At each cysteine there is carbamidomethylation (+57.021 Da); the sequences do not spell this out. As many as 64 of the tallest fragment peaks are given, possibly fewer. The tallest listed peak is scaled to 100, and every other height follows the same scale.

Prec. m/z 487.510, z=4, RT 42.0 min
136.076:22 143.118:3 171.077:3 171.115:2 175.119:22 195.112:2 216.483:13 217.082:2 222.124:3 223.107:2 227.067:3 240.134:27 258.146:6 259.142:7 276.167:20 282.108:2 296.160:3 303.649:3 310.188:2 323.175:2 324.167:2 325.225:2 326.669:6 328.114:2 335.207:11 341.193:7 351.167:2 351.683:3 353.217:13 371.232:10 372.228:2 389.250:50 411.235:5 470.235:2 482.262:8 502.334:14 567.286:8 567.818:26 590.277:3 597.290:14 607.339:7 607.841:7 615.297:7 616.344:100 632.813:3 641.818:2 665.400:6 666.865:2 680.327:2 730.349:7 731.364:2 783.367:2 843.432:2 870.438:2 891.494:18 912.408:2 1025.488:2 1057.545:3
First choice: EKIEDTPSRPEYILTR (prob. 99%)
Elemental formula: C85H139N23O29
Species: Streptococcus mutans
Stretches of unproven order: E1-K2, E4-D5, S8-R9, P10-E11
Fragment matches:
136.08	Imm-Y
175.12	y1
217.08	internal DT
240.13	b2-H2O
258.15	b2
259.14	y2-NH3
276.17	y2
341.19	internal PSR
353.22	b3-H2O
371.23	b3
372.23	y3-NH3
389.25	y3
411.24	y10+++
470.24	internal SRPE
482.26	b4-H2O
502.33	y4
567.29	internal PSRPE
567.82	y9++
597.29	b5-H2O
607.34	y10-H2O++
607.84	y10-H2O++ iso1
615.30	b5
616.34	y10++
632.81	b11-H2O++
641.82	b11++
665.40	y5
666.87	y11++
730.35	internal PSRPEY
891.49	y7

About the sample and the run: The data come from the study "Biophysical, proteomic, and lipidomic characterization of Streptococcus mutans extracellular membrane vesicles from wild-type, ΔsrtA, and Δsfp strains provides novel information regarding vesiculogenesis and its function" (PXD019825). This one is from Streptococcus mutans serotype C. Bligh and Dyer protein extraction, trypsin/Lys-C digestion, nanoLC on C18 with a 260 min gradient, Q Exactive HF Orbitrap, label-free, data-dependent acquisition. The sample: material: cytoplasmic membrane; medium: Terleckyj defined medium; genotype: srtA deletion. Protein digestion was performed with trypsin. Acquired on Q Exactive HF.